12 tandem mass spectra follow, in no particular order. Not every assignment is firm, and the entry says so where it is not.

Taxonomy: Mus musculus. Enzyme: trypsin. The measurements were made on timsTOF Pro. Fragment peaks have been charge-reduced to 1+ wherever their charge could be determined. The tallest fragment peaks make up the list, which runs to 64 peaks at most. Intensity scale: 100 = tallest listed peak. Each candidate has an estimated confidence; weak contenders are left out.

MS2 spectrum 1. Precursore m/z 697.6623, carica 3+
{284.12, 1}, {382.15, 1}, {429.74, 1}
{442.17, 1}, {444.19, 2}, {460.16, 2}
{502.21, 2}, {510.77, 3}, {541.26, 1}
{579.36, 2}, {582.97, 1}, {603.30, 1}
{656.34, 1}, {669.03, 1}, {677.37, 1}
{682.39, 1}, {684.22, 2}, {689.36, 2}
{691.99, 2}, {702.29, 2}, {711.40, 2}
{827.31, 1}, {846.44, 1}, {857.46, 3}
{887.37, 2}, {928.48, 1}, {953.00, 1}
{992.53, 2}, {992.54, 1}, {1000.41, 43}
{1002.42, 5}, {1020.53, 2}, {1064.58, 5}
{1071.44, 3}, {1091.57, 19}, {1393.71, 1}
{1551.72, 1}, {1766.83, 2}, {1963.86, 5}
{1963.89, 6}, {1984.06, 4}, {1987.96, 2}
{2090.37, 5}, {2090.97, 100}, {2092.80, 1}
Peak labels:
- y3, 444.19
- y4, 541.26
- y6, 887.37
- y7, 1000.41
- y8, 1071.44
- b5, 579.36
- b7, 857.46
- b8, 1020.53
- b8(2+), 510.77
- b9, 1091.57
- b14-18, 1766.83
- a8, 992.54
- p-17(3+), 691.99
- p, 2090.97
- internal-P[+15.9949]WC[+57.0215], 460.16
Call: KHTLVMFYAP[+15.9949]WC[+57.0215]PHC[+57.0215]K
Probability: 75%
Alternatives: KHTLVMFYAPW[+15.9949]C[+57.0215]PHC[+57.0215]K (15%)
Protein match: Protein disulfide-isomerase A5 (Pdia5, Q921X9)
Location: 413-428

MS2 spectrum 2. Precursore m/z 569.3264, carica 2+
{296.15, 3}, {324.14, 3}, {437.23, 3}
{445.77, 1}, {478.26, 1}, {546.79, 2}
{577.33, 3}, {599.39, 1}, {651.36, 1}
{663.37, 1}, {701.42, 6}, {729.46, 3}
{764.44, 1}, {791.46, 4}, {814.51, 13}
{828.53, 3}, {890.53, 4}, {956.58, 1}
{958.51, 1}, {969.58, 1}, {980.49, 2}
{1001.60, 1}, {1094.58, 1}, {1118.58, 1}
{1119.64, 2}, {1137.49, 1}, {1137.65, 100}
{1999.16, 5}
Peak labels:
- y6, 701.42
- y7, 814.51
- b2, 324.14
- b3, 437.23
- b5, 651.36
- b6, 764.44
- a2, 296.15
- p, 1137.65
Call: HWITIIQAR
Probability: 99%
Modified residues: none
Precursor error: -6.3 ppm
Bond coverage: 4 of 8
Protein match: Dystonin (Dst, Q91ZU6)
Location: 6825-6833

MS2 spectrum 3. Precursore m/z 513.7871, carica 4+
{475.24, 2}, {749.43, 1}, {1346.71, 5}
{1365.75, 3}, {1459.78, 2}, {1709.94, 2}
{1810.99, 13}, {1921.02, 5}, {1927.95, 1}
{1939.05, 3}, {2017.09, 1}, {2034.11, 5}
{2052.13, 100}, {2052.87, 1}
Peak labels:
- y3, 475.24
- y11, 1346.71
- y12, 1459.78
- y14, 1709.94
- y15, 1810.99
- y16, 1939.05
- b12, 1365.75
- y16-18, 1921.02
- p, 2052.13
Call: LQTHLLGNIHTHLVHYR
Probability: 90%
Modified residues: none
Precursor error: +0.8 ppm
Bond coverage: 7 of 16
Protein match: Diamine oxidase [copper-containing] (Aoc1, Q8JZQ5)
Location: 501-517

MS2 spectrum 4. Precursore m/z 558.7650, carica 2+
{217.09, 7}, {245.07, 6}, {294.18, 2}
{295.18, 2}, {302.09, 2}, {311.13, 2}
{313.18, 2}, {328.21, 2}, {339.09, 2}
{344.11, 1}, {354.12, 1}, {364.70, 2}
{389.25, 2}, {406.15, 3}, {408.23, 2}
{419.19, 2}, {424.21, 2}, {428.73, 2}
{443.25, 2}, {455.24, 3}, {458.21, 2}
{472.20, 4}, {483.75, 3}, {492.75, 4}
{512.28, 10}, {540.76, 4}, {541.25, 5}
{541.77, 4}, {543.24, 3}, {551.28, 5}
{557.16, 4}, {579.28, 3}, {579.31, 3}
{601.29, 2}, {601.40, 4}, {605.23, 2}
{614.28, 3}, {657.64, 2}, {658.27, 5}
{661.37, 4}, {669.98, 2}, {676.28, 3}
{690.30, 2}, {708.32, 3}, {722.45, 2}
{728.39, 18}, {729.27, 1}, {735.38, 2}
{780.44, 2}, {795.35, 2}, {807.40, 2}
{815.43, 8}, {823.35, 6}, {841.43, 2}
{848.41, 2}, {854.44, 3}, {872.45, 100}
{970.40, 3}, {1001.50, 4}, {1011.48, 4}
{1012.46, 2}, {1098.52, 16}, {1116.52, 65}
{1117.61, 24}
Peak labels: no assignments
Call: none found

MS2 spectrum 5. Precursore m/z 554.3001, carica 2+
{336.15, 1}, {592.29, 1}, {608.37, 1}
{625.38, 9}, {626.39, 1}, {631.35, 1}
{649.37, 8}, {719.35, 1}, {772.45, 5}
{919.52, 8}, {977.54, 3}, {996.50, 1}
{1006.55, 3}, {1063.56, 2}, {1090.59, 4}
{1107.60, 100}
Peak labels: no assignments
Call: unassigned

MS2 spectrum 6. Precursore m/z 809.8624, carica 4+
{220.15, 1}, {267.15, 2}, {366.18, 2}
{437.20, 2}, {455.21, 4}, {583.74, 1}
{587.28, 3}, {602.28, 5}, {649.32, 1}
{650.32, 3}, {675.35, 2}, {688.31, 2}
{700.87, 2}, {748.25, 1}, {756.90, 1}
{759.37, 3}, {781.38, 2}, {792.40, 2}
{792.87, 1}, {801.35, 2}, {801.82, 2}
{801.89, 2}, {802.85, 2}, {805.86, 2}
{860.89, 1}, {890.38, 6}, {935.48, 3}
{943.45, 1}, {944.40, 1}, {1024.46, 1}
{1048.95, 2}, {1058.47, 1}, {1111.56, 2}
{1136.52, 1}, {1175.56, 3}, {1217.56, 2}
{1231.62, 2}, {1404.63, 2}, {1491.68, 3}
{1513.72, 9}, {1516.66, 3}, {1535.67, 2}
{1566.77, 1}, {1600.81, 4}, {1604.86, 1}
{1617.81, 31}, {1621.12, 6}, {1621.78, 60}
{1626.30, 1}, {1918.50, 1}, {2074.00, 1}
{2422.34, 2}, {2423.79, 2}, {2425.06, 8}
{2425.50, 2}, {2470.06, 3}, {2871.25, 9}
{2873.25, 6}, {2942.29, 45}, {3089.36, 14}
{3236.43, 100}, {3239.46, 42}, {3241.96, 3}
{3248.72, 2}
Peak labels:
- y5, 675.35
- y9, 1136.52
- y12, 1491.68
- y14(2+), 860.89
- y17(2+), 1048.95
- y20, 2470.06
- y24, 2871.25
- y25, 2942.29
- y26, 3089.36
- b3, 366.18
- b13, 1516.66
- y13-18(2+), 801.35
- b9-17, 1024.46
- a2, 267.15
- p, 3236.43
Call: FFASSNLHHVSEC[+57.0215]TQMSHLGC[+57.0215]MHYTVR
Probability: 90%
Modified residues: carbamidomethylation on C13 and carbamidomethylation on C21
Precursor error: -0.1 ppm
Bond coverage: 9 of 26
Protein match: 2-aminomuconic semialdehyde dehydrogenase (Aldh8a1, Q8BH00)
Location: 116-142

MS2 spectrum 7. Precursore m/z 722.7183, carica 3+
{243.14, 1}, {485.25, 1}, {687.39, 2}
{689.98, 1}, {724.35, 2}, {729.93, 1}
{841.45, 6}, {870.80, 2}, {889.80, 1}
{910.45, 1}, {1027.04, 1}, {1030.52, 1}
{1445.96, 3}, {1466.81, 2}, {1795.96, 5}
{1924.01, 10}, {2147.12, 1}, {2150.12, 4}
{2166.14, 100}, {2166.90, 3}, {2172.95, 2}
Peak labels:
- y13, 1466.81
- y15(2+), 841.45
- y17, 1924.01
- y18(2+), 1027.04
- b2, 243.14
- b4, 485.25
- b16(2+), 910.45
- p, 2166.14
Call: IEELNTQVAVHSEQIQISK
Probability: 90%
Modified residues: none
Precursor error: +0.1 ppm
Bond coverage: 5 of 18
Protein match: Keratin, type I cytoskeletal 19 (Krt19, P19001)
Location: 278-296

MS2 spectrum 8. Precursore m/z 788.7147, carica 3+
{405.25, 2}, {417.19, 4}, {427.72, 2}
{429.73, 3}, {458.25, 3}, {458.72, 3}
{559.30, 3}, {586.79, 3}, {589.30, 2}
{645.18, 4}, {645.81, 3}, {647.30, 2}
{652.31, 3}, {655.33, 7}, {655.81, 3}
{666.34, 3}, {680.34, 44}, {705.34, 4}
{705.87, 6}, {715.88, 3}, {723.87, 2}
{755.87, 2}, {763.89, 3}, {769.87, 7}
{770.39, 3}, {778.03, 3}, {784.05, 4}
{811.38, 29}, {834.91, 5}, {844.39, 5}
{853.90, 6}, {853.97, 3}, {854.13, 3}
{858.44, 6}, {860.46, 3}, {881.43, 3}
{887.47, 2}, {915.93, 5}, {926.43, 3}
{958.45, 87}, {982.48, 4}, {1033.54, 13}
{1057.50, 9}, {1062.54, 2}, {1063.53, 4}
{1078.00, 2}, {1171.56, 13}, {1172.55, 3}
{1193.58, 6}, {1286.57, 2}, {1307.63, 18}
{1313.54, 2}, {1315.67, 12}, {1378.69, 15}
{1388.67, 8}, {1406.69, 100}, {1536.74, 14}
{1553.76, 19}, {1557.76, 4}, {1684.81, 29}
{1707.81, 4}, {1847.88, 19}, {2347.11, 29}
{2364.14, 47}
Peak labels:
- y5, 680.34
- y6, 811.38
- y7, 958.45
- y8, 1057.50
- y9, 1171.56
- y14(2+), 853.90
- b3, 417.19
- b7, 858.44
- b7(2+), 429.73
- b8(2+), 458.25
- b9, 1062.54
- b10, 1193.58
- b11, 1307.63
- b12, 1406.69
- b13, 1553.76
- b14, 1684.81
- b15, 1847.88
- b11-17(2+), 645.81
- b12-18, 1388.67
- b13-17, 1536.74
- b15-17(2+), 915.93
- a12, 1378.69
- p, 2364.14
Call: KC[+57.0215]QLQSLGFMNVFMYLNDR
Probability: 99%
Modified residues: carbamidomethylation on C2
Precursor error: -0.1 ppm
Bond coverage: 11 of 18
Protein match: Uromodulin (Umod, Q91X17)
Location: 347-365

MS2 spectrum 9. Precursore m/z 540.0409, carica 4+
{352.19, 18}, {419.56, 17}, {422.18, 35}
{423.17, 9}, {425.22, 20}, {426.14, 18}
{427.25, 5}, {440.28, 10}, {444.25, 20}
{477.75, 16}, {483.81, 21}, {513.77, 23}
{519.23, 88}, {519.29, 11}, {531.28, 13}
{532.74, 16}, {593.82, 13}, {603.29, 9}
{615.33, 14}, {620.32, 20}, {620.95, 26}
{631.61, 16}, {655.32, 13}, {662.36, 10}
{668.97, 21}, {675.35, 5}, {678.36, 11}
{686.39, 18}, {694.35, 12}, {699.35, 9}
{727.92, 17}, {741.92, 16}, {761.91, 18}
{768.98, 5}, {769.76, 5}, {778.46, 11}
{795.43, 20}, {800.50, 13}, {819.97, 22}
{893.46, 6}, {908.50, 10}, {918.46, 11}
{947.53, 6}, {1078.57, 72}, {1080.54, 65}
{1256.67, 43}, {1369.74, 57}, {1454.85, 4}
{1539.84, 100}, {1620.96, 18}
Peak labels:
- y3, 422.18
- y4, 519.23
- y16(3+), 615.33
- b11, 1256.67
- b11(3+), 419.56
- b12, 1369.74
- b13(2+), 741.92
- b14, 1539.84
- b15(2+), 819.97
- b11-17(2+), 620.32
- b14-17(2+), 761.91
Call: ANKHHFLHSLALLGVPSC[+57.0215]R
Probability: 90%
Modified residues: carbamidomethylation on C18
Precursor error: -3.7 ppm
Bond coverage: 7 of 18
Protein match: Transmembrane protein 256 (Tmem256, Q5F285)
Location: 44-62

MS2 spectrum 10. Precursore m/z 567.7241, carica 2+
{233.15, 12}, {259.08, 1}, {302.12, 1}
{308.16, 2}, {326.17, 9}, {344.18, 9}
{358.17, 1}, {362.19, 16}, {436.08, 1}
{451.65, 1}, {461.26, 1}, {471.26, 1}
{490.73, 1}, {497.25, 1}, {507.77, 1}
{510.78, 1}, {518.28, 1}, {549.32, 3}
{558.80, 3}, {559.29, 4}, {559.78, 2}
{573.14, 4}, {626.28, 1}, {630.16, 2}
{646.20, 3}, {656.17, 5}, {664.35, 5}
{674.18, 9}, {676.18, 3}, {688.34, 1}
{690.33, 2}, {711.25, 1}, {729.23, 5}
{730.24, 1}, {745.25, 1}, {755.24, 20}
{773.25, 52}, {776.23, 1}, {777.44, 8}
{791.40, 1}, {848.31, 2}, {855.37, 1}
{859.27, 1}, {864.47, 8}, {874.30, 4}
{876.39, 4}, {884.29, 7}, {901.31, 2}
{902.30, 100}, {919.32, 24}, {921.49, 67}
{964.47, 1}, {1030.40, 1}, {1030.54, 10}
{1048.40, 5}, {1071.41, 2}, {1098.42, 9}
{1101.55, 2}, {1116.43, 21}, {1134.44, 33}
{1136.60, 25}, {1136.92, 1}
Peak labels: no assignments
Call: none found

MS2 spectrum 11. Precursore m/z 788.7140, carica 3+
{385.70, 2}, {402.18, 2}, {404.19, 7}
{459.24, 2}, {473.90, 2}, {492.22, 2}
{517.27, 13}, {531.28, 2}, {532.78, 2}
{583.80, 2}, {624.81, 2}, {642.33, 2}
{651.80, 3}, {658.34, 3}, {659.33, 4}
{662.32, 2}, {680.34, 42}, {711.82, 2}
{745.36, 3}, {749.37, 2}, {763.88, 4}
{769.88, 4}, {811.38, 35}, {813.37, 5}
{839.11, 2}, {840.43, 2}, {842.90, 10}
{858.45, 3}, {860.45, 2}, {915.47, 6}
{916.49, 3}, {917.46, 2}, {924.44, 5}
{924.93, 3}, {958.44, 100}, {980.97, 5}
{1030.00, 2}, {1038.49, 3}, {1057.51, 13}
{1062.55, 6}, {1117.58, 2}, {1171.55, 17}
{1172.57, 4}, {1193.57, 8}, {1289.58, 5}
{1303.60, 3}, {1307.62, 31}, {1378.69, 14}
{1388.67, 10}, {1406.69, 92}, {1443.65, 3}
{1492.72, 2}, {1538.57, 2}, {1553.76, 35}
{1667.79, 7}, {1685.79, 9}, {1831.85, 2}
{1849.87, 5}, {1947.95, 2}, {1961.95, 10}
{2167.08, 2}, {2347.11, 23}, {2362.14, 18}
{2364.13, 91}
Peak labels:
- y3, 404.19
- y4, 517.27
- y5, 680.34
- y6, 811.38
- y7, 958.44
- y8, 1057.51
- y9, 1171.55
- y10(2+), 651.80
- y16, 1947.95
- y17(2+), 1038.49
- b5, 658.34
- b6, 745.36
- b7, 858.45
- b8, 915.47
- b9, 1062.55
- b10, 1193.57
- b11, 1307.62
- b12, 1406.69
- b13, 1553.76
- b14(2+), 842.90
- b15(2+), 924.44
- b16(2+), 980.97
- y5-18, 662.32
- y17-17(2+), 1030.00
- b7-18, 840.43
- b12-18, 1388.67
- b14-17, 1667.79
- a12, 1378.69
- p, 2364.13
- internal-FMNV, 492.22
Call: KC[+57.0215]QLQSLGFMNVFMYLNDR
Probability: 99%
Modified residues: carbamidomethylation on C2
Precursor error: -1.0 ppm
Bond coverage: 14 of 18
Protein match: Uromodulin (Umod, Q91X17)
Location: 347-365

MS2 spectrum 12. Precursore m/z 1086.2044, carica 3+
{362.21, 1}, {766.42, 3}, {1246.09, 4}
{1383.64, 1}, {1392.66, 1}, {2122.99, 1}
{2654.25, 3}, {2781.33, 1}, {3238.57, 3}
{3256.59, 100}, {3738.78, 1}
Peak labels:
- y16, 2122.99
- y20(2+), 1246.09
- y21, 2654.25
- b3, 362.21
- b6, 766.42
- p, 3256.59
Call: VVYLQYPSLAPHHQC[+57.0215]SQLFLYDWYTK
Probability: 60%
Alternatives: anything else (40%)